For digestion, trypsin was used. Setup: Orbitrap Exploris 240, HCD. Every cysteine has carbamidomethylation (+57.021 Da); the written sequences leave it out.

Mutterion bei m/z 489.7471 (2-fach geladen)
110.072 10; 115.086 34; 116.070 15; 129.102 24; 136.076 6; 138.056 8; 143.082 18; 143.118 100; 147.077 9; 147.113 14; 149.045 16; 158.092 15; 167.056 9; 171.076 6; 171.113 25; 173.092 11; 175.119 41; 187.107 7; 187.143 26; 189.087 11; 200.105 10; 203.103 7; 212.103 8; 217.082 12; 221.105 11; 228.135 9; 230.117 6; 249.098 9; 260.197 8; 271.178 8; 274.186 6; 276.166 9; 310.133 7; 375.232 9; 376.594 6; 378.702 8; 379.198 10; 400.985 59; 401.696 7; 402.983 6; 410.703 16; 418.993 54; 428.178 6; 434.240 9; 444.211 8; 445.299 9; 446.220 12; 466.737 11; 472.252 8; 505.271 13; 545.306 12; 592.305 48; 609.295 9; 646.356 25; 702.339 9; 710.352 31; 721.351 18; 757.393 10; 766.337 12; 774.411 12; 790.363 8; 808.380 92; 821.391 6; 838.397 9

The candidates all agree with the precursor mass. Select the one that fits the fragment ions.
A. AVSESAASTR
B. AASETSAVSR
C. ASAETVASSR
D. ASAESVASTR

Answer: A
Series b and y, matched ions: 8 for A, 3 for B, 2 for C and 4 for D.

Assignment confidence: 0.99
Peak labels: 175.119 [y1 +R], 276.166 [y2 +T], 434.240 [y4 +AS], 505.271 [y5 +A], 592.305 [y6 +S], 721.351 [y7 +E], 808.380 [y8 +S], 171.113 [b2 +AV], 158.092 [y1-17], 790.363 [y8-18], 143.118 [a2]